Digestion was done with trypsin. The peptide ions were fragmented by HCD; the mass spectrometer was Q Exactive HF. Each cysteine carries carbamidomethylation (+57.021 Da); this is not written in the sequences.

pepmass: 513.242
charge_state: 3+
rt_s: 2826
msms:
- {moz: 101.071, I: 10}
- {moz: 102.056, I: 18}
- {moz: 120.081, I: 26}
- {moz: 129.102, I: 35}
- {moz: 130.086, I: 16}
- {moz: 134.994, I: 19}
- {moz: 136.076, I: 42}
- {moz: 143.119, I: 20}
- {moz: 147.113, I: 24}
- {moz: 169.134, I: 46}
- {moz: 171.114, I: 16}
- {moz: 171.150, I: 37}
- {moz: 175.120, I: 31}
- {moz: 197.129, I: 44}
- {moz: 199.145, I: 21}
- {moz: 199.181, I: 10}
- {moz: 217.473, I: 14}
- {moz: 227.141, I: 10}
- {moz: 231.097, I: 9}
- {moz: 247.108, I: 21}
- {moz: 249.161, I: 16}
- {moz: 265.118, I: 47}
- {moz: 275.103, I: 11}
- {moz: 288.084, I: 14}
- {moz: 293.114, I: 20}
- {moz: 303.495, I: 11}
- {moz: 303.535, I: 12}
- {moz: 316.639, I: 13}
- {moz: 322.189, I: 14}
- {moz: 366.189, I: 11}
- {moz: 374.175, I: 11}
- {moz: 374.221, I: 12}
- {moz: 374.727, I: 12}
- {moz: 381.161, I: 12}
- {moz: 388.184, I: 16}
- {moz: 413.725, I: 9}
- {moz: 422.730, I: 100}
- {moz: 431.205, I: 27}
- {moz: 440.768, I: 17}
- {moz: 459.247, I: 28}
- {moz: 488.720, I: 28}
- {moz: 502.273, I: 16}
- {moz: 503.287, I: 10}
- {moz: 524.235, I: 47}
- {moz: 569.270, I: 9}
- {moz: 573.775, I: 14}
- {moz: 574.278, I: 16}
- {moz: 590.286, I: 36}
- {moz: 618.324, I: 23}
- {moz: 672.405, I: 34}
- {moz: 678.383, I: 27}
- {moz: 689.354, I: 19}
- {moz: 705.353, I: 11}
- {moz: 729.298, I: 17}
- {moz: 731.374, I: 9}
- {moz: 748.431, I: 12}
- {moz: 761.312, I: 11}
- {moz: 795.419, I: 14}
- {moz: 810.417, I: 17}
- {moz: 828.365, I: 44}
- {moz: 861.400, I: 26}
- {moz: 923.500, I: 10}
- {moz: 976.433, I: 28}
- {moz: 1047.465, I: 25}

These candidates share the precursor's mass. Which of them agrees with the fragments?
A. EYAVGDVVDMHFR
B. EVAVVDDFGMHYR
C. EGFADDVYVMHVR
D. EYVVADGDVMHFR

It is D, EYVVADGDVMHFR. Matched b and y ion counts: 5 for A, 1 for B, 1 for C and 13 for D.

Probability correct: 99%
Peak labels:
102.056: a1
120.081: F immonium
136.076: Y immonium
175.120: y1
265.118: a2
275.103: b2-H2O
288.084: int DGD
293.114: b2
322.189: y2
374.175: b3-H2O
431.205: y7²⁺
459.247: y3
488.720: y8²⁺
524.235: y9²⁺
573.775: y10²⁺
574.278: y10²⁺ iso1
590.286: y4
689.354: y5
861.400: y7
976.433: y8
1047.465: y9